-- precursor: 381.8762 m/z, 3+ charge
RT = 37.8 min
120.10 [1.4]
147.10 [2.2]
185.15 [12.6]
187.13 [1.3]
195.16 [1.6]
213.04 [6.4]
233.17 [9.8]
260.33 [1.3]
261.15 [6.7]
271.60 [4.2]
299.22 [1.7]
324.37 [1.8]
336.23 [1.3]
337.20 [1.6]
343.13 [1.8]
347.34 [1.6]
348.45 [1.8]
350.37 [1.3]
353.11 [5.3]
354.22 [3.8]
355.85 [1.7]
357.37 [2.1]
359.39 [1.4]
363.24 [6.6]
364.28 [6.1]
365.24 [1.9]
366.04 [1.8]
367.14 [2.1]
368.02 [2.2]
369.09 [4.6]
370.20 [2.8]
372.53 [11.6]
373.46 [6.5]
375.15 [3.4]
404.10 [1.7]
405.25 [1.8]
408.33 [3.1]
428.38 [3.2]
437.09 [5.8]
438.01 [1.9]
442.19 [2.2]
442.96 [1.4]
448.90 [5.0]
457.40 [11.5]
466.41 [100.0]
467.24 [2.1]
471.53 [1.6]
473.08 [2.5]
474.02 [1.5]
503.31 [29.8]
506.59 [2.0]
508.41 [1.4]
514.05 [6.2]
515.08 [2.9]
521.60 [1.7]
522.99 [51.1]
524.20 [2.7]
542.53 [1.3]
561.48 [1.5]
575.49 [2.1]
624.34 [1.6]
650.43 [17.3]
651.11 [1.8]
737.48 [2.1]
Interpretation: VIGHLTDFGGK, secure, 99%
Mods: none; Chemical formula: C52H82N14O15; Intensity explained: 50%; Bonds covered: 6 of 10; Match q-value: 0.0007; Neutral mass: 1142.607 Da
Peak annotations: y1+ (147.10), a2+ (185.15), b2+ (213.04), y3+ (261.15), y4+ (408.33), b8++ (442.19), y9-H2O++ (457.40), y9++ (466.41), y10++ (522.99), y7+ (737.48)

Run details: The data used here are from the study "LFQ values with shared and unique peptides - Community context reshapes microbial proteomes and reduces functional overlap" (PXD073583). The proteins were cleaved with trypsin. Fragmentation by CID. The fragment scans are low resolution (about ±0.5 m/z).